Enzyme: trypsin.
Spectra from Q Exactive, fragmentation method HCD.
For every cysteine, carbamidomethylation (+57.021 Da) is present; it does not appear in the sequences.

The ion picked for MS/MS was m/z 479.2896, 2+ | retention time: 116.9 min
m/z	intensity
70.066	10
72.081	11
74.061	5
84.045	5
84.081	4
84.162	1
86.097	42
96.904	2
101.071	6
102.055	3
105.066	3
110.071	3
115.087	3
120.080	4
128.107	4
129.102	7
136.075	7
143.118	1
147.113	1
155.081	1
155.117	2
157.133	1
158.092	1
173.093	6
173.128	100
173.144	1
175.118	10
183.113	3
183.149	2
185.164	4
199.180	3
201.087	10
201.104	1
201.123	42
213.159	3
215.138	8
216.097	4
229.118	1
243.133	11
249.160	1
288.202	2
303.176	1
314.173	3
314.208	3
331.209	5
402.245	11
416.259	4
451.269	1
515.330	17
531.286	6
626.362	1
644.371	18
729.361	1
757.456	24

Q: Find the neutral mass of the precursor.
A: Subtract 1.00728 from the m/z and multiply the result by 2: 956.565 Da.

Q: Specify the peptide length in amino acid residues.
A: 9 residues.

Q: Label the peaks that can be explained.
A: immonium V (72.081), a1 (74.061), immonium E-H2O (84.045), immonium L/I (86.097), immonium E (102.055), y1-NH3 (158.092), a2 (173.128), y1 (175.118), b2-H2O (183.113), VL-CO internal (185.164), b2 (201.123), VL internal (213.159), LE-CO internal (215.138), LE internal (243.133), y6-NH3++ (314.173), b3 (314.208), y3 (331.209), y4 (402.245), y5 (515.330), y6-H2O (626.362), y6 (644.371), y7 (757.456)

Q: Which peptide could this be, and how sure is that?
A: TVLELAGVR
Assignment confidence: confident
Alternatives: none found

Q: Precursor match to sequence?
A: Error in ppm: -0.9 (calculated m/z 479.2900).

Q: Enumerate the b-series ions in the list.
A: b2 and b3.

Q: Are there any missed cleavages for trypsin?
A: Zero.

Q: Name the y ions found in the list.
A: y1, y3, y4, y5, y6 and y7.